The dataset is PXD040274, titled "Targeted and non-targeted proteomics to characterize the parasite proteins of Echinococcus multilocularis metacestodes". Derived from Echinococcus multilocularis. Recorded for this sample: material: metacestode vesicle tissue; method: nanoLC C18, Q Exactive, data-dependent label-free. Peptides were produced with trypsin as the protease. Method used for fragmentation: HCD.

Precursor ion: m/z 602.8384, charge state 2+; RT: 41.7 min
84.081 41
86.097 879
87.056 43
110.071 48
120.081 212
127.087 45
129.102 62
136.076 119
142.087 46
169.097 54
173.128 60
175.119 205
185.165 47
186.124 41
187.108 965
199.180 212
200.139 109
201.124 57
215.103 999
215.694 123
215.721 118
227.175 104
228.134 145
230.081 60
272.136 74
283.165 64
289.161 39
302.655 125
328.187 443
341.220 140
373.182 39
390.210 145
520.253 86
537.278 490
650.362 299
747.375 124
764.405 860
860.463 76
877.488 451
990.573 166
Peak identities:
b2 215.103
a2 187.108
imm. L/I 86.097
y6 764.405
y4 537.278
y7 877.488
b3 328.187
y5 650.362
imm. F 120.081
int LL-CO 199.180
y1 175.119
y8 990.573
int LN 228.134
y3 390.210
int LLN 341.220
y6-NH3 747.375
int LN-CO 200.139
int LL 227.175
y4-NH3 520.253
y7-NH3 860.463
y2-NH3 272.136
imm. N 87.056
y3-NH3 373.182
y2 289.161
Call: DVLLNIFTNR (0.99)
Mods: none
Theoretical neutral mass: 1203.6612 Da
Mass error: +0.9 ppm
Matched intensity: 87%
Bond coverage: 8 of 9
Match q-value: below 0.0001
Measured neutral mass: 1203.662 Da
Order taken from the database: D1-V2